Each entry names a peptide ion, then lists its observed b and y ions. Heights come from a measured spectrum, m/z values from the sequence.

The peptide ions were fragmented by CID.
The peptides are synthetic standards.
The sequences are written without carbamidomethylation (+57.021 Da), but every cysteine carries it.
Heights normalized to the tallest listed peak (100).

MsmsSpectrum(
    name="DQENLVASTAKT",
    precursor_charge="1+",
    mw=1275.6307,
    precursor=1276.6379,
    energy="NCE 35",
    ions={373.14: (1, "b3"), 420.25: (2, "y4"), 487.18: (5, "b4"), 507.28: (22, "y5"), 578.31: (42, "y6"), 600.26: (23, "b5"), 677.38: (17, "y7"), 699.33: (21, "b6"), 770.37: (45, "b7"), 790.47: (12, "y8"), 857.40: (16, "b8"), 904.51: (27, "y9"), 958.45: (13, "b9"), 1029.48: (22, "b10"), 1033.55: (13, "y10"), 1157.58: (6, "b11"), 1161.61: (100, "y11")}
)

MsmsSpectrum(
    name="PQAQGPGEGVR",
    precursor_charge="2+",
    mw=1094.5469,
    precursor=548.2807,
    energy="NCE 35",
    ions={175.12: (3, "y1"), 226.12: (37, "b2"), 274.19: (1, "y2"), 297.16: (19, "b3"), 331.21: (18, "y3"), 400.21: (1, "y8 2+"), 425.21: (18, "b4"), 460.25: (3, "y4"), 482.24: (6, "b5"), 499.75: (6, "y10 2+"), 517.27: (4, "y5"), 614.33: (29, "y6"), 671.35: (67, "y7"), 765.35: (6, "b8"), 799.41: (25, "y8"), 870.44: (100, "y9"), 921.44: (4, "b10"), 998.50: (4, "y10")}
)

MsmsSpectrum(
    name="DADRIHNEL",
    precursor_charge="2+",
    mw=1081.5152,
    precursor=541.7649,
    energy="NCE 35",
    ions={354.67: (6, "b6 2+"), 375.19: (5, "y3"), 391.22: (5, "y6 2+"), 411.70: (30, "b7 2+"), 448.73: (3, "y7 2+"), 458.20: (7, "b4"), 476.22: (100, "b8 2+"), 484.25: (13, "y8 2+"), 512.25: (8, "y4"), 571.28: (10, "b5"), 625.33: (2, "y5"), 708.34: (31, "b6"), 822.39: (6, "b7")}
)